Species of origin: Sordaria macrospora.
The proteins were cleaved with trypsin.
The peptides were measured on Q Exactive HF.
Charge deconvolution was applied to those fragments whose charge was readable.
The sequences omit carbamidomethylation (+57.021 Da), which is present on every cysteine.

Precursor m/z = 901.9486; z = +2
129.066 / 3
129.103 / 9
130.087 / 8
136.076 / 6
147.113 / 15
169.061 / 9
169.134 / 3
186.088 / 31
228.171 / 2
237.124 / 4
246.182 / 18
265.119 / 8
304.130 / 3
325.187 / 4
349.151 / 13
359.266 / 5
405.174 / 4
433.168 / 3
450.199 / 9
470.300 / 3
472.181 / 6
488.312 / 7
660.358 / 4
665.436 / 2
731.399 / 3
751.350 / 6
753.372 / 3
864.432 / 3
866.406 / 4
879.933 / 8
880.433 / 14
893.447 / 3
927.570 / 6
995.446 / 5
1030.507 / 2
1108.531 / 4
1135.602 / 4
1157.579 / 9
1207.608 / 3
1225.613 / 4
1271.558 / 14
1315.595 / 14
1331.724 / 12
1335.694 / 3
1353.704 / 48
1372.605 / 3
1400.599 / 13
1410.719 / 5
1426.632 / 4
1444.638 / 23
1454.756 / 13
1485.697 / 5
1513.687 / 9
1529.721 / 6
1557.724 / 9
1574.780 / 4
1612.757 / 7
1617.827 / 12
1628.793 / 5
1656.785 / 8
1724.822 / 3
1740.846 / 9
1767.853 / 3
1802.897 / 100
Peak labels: y1 (147.113); y2 (246.182); y3 (359.266); y4 (488.312); y7 (753.372); y11 (1157.579); y13 (1353.704); y14 (1454.756); y15 (1617.827); b2 (186.088); b3 (349.151); b4 (450.199); b13 (1315.595); b14 (1444.638); b15 (1557.724); b16 (1656.785); y1-H2O (129.103); y1-NH3 (130.087); y2-H2O (228.171); y4-H2O (470.300); y13-H2O (1335.694); y16-H2O++ (864.432); b2-NH3 (169.061); b4-NH3 (433.168); b14-H2O (1426.632); a15 (1529.721); a16 (1628.793); p-NH3++ (893.447); p (1802.897); int GA (129.066); int YT-CO (237.124); int YT (265.119); int PVGA (325.187); imm(Y) (136.076)
Top hit: GQYTPVGAYLAGDEIVK, carrying a sodium ion in place of a proton (+21.982 Da) at an undetermined site - high, 90%
Source protein: Pyruvate carboxylase (SMACR_05967, A0A8S8ZUM7)
Organism: Sordaria macrospora
Precursor neutral mass: 1801.883 Da